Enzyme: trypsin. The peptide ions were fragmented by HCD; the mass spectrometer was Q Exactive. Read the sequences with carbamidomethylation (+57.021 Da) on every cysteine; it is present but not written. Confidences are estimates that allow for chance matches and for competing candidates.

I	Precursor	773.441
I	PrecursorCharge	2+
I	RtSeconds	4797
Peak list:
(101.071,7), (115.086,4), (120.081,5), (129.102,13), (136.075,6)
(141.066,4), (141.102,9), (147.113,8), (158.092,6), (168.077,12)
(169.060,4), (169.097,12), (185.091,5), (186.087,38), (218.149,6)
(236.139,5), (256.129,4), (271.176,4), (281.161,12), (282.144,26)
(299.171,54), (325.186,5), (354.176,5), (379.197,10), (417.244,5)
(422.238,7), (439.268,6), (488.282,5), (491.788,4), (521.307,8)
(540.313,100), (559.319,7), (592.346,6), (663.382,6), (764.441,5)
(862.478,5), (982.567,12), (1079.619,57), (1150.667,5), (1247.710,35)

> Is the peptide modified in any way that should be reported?
No, there is none to report.

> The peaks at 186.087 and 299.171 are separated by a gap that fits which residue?
The residue mass of leucine or isoleucine (L/I) is 113.084, which matches the gap of 113.084.

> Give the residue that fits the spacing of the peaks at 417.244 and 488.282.
Subtraction gives 71.038, which matches the residue mass of alanine (A) (71.037).

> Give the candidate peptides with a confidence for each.
* QGLPAPPLNVAAAQAK - very high, 99%

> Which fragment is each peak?
y1 147.113 | y2 218.149 | y4 417.244 | y5 488.282 | y6 559.319 | y10 982.567 | y10²⁺ 491.788 | y11 1079.619 | y11²⁺ 540.313 | y12 1150.667 | y13 1247.710 | b2 186.087 | b3 299.171 | y1-H2O 129.102 | b2-H2O 168.077 | b2-NH3 169.060 | b3-H2O 281.161 | b3-NH3 282.144 | b4-NH3 379.197 | a1 101.071 | a2 158.092 | a3 271.176 | p-H2O²⁺ 764.441 | PA-CO internal 141.102 | PA internal 169.097 | PLN internal 325.186 | PPLN internal 422.238 | PPLNV internal 521.307 | PPLNVA internal 592.346

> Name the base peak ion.
At m/z 540.313 the ion is y11²⁺, which denotes the last 11 residues (PPLNVAAAQAK), charge 2+.

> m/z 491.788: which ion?
m/z 491.788 is due to y10²⁺, that is, the last 10 residues (PLNVAAAQAK), charge 2+.

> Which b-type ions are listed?
b2 and b3.